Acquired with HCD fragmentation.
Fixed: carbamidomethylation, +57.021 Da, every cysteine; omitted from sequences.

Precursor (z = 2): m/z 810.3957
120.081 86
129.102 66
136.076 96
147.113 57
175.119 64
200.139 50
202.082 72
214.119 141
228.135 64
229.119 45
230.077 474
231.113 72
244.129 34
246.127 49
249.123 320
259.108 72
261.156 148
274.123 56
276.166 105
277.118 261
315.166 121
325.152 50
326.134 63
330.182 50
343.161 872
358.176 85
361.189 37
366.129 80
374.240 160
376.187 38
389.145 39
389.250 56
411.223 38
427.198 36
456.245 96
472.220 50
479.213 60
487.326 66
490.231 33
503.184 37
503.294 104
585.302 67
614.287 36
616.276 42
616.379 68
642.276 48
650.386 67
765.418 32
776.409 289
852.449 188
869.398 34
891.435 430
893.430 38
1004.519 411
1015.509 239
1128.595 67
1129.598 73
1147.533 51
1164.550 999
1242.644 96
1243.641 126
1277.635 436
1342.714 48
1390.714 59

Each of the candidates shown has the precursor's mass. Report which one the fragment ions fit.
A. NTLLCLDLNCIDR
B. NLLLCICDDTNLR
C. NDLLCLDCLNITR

NDLLCLDCLNITR, choice C.

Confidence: high
What each peak is: y9 = 1164.55, b3 = 343.16, b2 = 230.08, y10 = 1277.64, y7 = 891.44, y8 = 1004.52, y6 = 776.41, a3 = 315.17, y2 = 276.17, y4 = 503.29, b4 = 456.25, a2 = 202.08, y5 = 616.38, y1 = 175.12, int LN = 228.14, b3-NH3 = 326.13, y11 = 1390.71, y3 = 389.25, int LC = 274.12, y9-NH3 = 1147.53, b3-H2O = 325.15, int LN-CO = 200.14, int LC-CO = 246.13, int DL = 229.12, b5 = 616.28
Likely also present: EFVNLYSDYILNK (2+), giving y1 = 147.11, y2 = 261.16, b2 = 277.12, y3 = 374.24, b3 = 376.19, y4 = 487.33, b4 = 490.23, y5 = 650.39, y6 = 765.42, y7 = 852.45, y8 = 1015.51, y9 = 1128.60, y10 = 1242.64